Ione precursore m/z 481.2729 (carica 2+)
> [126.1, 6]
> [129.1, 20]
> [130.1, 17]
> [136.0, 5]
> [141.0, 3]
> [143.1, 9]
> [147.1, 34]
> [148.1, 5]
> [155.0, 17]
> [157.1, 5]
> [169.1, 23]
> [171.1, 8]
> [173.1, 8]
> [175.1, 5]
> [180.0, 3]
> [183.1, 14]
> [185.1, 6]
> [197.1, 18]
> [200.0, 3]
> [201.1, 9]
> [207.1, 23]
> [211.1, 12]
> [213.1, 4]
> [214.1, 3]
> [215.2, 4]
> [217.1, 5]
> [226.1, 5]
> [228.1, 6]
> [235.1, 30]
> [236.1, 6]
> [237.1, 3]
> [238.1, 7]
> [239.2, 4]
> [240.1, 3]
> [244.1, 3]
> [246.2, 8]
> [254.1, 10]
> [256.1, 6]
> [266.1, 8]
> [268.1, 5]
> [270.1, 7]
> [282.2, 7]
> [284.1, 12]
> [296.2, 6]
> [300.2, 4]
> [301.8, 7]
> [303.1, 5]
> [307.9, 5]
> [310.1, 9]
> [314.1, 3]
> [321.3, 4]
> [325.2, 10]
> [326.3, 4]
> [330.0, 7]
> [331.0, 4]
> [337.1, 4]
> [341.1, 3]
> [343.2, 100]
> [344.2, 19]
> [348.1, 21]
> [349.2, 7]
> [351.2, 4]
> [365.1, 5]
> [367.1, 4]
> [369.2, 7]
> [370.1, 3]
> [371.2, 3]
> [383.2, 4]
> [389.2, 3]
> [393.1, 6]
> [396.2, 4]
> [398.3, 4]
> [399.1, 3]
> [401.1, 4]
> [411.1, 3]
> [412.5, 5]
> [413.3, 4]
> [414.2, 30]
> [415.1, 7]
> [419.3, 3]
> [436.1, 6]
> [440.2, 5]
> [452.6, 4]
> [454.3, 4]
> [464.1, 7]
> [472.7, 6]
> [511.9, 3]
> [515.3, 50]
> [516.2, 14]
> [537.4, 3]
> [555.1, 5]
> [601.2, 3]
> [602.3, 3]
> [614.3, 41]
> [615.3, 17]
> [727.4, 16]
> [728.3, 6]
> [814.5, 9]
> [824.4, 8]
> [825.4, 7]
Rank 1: M(ox)SLVTAPVK (prob. 0.99)
Mods: oxidation on M1 | Calculated mass: 960.5314 Da | Precursor mass error: -0.2 ppm | Explained intensity: 48% | Backbone bonds with an ion: 8 of 8 | Source protein: Reticulon-1 (Rtn1, Q64548) | Location: 272-280 | Protein's organism: Rattus norvegicus | Order taken from the database: none
Fragment matches: y1-18 (129.1), y1 (147.1), a2 (207.1), b2-18 (217.1), y2-18 (228.1), b2 (235.1), y2 (246.2), y3-18 (325.2), b3-18 (330.0), y3 (343.2), b3 (348.1), y4 (414.2), y4 isotope (415.1), y5 (515.3), y5 isotope (516.2), y6 (614.3), y6 isotope (615.3), y7 (727.4), y7 isotope (728.3), y8 (814.5)

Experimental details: The sample originates from Rattus norvegicus. Experimental condition: strain: Sprague Dawley; material: ventral tegmental area tissue; extract: RIPA lysate, SDS-PAGE in-gel trypsin digest. Run on Orbitrap Fusion Lumos. Fragment tolerance: 0.5 m/z.